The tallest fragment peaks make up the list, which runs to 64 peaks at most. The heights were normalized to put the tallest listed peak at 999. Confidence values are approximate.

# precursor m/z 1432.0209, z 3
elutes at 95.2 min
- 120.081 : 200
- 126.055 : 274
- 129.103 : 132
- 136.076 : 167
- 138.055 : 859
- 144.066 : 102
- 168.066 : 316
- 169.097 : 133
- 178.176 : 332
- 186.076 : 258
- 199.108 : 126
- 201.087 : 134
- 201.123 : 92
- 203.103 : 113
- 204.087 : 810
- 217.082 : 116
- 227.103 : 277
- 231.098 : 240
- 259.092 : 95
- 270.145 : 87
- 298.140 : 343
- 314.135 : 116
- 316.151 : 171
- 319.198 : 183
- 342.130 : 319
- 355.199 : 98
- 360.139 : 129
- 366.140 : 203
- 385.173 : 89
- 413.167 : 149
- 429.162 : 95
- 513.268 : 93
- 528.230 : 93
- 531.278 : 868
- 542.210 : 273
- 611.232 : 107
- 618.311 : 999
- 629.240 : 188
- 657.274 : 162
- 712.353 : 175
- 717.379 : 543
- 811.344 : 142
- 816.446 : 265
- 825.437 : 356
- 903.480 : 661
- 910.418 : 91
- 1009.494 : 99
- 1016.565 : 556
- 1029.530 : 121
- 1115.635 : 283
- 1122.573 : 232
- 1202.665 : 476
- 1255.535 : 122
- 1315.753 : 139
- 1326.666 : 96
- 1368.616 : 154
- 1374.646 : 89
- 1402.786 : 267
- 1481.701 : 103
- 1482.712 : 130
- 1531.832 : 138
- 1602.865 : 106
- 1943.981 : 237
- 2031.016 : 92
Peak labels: 319.198 = y3 +TAK, 531.278 = y5 +PD, 618.311 = y6 +S, 717.379 = y7 +V, 816.446 = y8 +V, 903.480 = y9 +S, 1016.565 = y10 +L, 1115.635 = y11 +V, 1202.665 = y12 +S, 1315.753 = y13 +L, 1402.786 = y14 +S, 1531.832 = y15 +E, 1602.865 = y16 +A, 1943.981 = y19 +PED, 2031.016 = y20 +S, 231.098 = b2 +TQ[Deamidated], 360.139 = b3 +E, 528.230 = b5 +PA, 657.274 = b6 +E, 1255.535 = b11, 1368.616 = b12 +L, 1481.701 = b13 +L, 129.103 = y1-H2O, 201.123 = y2-NH3, 513.268 = y5-H2O, 342.130 = b3-H2O, 203.103 = a2, 169.097 = internal PA, 199.108 = internal EP-CO, 201.087 = internal AE, 217.082 = internal TD, 227.103 = internal EP, 259.092 = internal Q[Deamidated]E, 298.140 = internal EPA, 314.135 = internal SPE, 355.199 = internal PQ[Deamidated]K, 385.173 = internal PDTA, 413.167 = internal PEDA, 429.162 = internal SPED, 542.210 = internal PEDAE, 629.240 = internal PEDAES, 712.353 = internal PQ[Deamidated]KDEL, 120.081 = Imm-F, 1482.712 = b13+i
Assignment: TQ[Deamidated]EPAEPQ[Deamidated]KDELLGFTDQSFSPEDAESLSVLSVVSPDTAK
Certainty: confident
PTMs: deamidation on Q2 and deamidation on Q8 | Calculated mass: 4293.0224 Da | Error: +4.3 ppm | Protein match: Microtubule-associated protein 1A (Map1a, Q9QYR6) | Location: 1113-1152 | Species: Mus musculus | Neutral mass: 4293.041 Da | Order not fixed by the main ion series: T1-Q2, P4-A5, P7-E11, G14-F20, P22-D24, P36-D37, T38-K40

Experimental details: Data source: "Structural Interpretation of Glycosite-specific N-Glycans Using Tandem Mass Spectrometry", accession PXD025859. The sample: organism: Mus musculus; material: brain; treatment: sialidase. Proteins were cut into peptides with trypsin. The instrument in this experiment was Orbitrap Fusion Lumos; ions were fragmented by HCD.